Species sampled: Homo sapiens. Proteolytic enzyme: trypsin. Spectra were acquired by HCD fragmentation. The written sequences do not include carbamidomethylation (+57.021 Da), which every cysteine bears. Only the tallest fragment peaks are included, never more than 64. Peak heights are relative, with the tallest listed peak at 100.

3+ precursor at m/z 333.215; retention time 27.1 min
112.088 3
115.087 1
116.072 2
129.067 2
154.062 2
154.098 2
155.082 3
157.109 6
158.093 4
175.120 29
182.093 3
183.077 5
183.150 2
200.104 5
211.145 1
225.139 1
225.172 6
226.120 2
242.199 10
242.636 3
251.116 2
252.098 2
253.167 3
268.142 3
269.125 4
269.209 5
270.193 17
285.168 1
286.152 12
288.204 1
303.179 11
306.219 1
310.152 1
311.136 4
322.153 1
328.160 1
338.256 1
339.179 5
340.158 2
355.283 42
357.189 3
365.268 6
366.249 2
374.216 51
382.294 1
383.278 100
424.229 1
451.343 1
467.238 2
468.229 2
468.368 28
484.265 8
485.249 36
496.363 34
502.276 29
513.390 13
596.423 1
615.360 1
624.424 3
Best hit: RILIQAQR - 0.99
Modified residues: none
Formula: C43H80N16O11
Calculated monoisotopic mass: 996.6192 Da
Matched intensity: 83%
Cleavages seen: 6 of 7
Source protein: Signal transducer and activator of transcription 2 (STAT2, P52630)
Location: 117-124
Ions assigned: 175.120 = y(1) | 303.179 = y(2) | 374.216 = y(3) | 502.276 = y(4) | 615.360 = y(5) | 270.193 = b(2) | 383.278 = b(3) | 496.363 = b(4) | 624.424 = b(5) | 157.109 = y(1)-H2O | 158.093 = y(1)-NH3 | 285.168 = y(2)-H2O | 286.152 = y(2)-NH3 | 357.189 = y(3)-NH3 | 484.265 = y(4)-H2O | 485.249 = y(4)-NH3 | 253.167 = b(2)-NH3 | 365.268 = b(3)-H2O | 366.249 = b(3)-NH3 | 242.199 = a(2) | 355.283 = a(3) | 468.368 = a(4) | 596.423 = a(5) | 200.104 = internal QA | 112.088 = imm(R-NH3)